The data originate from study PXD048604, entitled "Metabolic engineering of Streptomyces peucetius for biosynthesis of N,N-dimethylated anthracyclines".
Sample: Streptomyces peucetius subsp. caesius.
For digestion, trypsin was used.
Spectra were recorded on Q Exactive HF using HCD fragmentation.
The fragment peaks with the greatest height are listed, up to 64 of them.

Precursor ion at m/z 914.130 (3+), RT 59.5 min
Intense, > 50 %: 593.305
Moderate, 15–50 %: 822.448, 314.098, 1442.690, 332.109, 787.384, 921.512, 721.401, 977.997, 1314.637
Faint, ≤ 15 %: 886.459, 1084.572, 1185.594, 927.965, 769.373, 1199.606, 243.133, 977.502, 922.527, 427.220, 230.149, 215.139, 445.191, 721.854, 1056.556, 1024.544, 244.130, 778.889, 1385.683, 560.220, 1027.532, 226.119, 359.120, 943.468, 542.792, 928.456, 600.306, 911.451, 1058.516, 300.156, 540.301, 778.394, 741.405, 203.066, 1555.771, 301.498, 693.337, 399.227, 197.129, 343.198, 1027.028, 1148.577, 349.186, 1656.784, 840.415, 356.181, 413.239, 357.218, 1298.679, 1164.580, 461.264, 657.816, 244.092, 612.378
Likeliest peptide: DSEIDKVVGLEIGADDYVTKPFSSR
Confidence in the match: 99%
Calculated monoisotopic mass: 2739.3603 Da | Cleavages seen: 20 of 24 | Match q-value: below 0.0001 | Protein: Sensory transduction protein RegX3 (OGH68_16630, A0ABY6I7Q9) | Taxon: Streptomyces peucetius
Peak assignments: b2 = 203.07; int. EI-CO = 215.14; int. TK = 230.15; int. EI = 243.13; int. GAD = 244.09; int. DK = 244.13; int. GLE = 300.16; b3-H2O = 314.10; b3 = 332.11; int. DKV = 343.20; y3 = 349.19; int. GADD = 359.12; int. VGLE = 399.23; int. GLEI = 413.24; b4 = 445.19; y8²⁺ = 461.26; y9²⁺ = 542.79; b5 = 560.22; y5 = 593.31; y10²⁺ = 600.31; y11²⁺ = 657.82; y12²⁺ = 693.34; y6 = 721.40; y13²⁺ = 721.85; b7-H2O = 769.37; y14²⁺ = 778.39; y14²⁺ iso1 = 778.89; b7 = 787.38; y7 = 822.45; b8 = 886.46; y8 = 921.51; y17²⁺ = 927.97; b9 = 943.47; y18²⁺ = 977.50; y18²⁺ iso1 = 978.00; y19²⁺ = 1027.03; y19²⁺ iso1 = 1027.53; b10 = 1056.56; y9 = 1084.57; y21²⁺ = 1148.58; b11 = 1185.59; y10 = 1199.61; b12 = 1298.68; y11 = 1314.64; y12 = 1385.68; y13 = 1442.69; y14 = 1555.77; b16 = 1656.78